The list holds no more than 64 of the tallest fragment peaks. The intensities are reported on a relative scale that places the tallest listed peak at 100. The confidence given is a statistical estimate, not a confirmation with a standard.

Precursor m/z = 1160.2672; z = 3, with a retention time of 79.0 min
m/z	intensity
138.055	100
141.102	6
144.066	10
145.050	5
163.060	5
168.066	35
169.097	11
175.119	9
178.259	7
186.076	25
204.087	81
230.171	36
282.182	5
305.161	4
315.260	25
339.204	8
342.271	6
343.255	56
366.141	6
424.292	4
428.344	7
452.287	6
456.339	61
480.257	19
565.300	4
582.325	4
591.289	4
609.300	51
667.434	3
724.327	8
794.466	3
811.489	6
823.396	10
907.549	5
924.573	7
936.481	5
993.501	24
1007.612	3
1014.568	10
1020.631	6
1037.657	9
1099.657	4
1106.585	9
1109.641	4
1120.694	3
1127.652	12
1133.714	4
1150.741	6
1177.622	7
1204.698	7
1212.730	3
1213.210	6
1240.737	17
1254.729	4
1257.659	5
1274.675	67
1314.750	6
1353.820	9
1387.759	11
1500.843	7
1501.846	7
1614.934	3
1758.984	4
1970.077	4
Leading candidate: unknown
Neutral mass: 3477.780 Da

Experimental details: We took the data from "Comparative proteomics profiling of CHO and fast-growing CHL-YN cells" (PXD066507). This one is from Cricetulus griseus. Enzyme used for proteolysis: trypsin. Data were collected with HCD fragmentation on Orbitrap Fusion Lumos.